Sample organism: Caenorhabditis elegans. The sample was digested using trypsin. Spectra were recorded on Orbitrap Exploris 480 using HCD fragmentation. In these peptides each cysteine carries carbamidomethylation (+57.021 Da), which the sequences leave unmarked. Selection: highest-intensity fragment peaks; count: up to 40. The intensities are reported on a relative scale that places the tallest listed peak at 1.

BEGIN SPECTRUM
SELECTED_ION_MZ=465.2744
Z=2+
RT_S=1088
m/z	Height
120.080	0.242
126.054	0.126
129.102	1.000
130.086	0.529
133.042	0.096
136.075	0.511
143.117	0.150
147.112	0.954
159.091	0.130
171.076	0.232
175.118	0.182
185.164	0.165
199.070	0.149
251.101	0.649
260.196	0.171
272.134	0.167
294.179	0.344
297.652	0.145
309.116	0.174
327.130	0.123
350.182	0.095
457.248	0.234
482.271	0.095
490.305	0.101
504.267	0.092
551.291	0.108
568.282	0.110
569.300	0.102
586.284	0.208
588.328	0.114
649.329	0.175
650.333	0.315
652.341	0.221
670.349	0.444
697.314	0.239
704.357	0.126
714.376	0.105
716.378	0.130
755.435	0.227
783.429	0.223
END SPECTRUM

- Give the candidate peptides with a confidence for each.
  RDPISTLK (prob. 99%)

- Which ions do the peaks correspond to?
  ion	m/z
y1 +K	147.112
y2 +L	260.196
b2 +RD	272.134
b4 +PI	482.271
b5 +S	569.300
b6 +T	670.349
b7 +L	783.429
y1-H2O	129.102
y1-NH3	130.086
b5-H2O	551.291
b6-H2O	652.341
a7	755.435

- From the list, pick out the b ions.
  b2, b4, b5, b6 and b7.

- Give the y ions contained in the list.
  y1 and y2.